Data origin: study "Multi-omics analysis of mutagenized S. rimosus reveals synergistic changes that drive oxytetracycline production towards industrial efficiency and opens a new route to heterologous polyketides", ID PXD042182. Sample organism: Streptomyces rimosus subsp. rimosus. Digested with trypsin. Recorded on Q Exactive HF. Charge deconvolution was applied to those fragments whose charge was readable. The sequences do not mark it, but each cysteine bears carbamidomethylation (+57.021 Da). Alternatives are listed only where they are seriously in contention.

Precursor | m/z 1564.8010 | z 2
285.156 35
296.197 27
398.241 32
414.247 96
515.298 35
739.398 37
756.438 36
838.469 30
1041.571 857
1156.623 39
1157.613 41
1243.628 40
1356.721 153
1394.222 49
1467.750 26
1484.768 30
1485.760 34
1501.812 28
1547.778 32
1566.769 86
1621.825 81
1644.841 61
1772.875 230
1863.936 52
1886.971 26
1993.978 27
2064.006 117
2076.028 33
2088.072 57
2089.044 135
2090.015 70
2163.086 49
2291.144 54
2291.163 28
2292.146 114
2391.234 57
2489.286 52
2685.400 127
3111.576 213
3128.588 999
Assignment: LNDTPVVVGAVAENQHQLSDPSTLQTPAAR
Est. probability: 0.99
Modifications: none
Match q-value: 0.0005
Neutral mass: 3127.587 Da
Order taken from the database: L1-T4, P5-V6, G9-A10, A12-E13, N14-Q15, S19-D20, P21-T23, L24-Q25, P27-R30
Peak assignments: 3128.588 = p+, 1041.571 = y10+, 1772.875 = b17+, 1356.721 = y13+, 2685.400 = y26+, 2064.006 = y19+, 2292.146 = y22+ M+1, 414.247 = y4+, 1621.825 = y15+, 1644.841 = b16+, 2291.144 = y22+, 1863.936 = y17+, 2489.286 = y24+, 2163.086 = y20+, 1243.628 = y12+, 739.398 = b7+, 756.438 = y7+, 515.298 = y5+, 1485.760 = y14+ M+1, 1484.768 = y14+, 838.469 = b8+, 296.197 = PVV internal, 1467.750 = y14-NH3+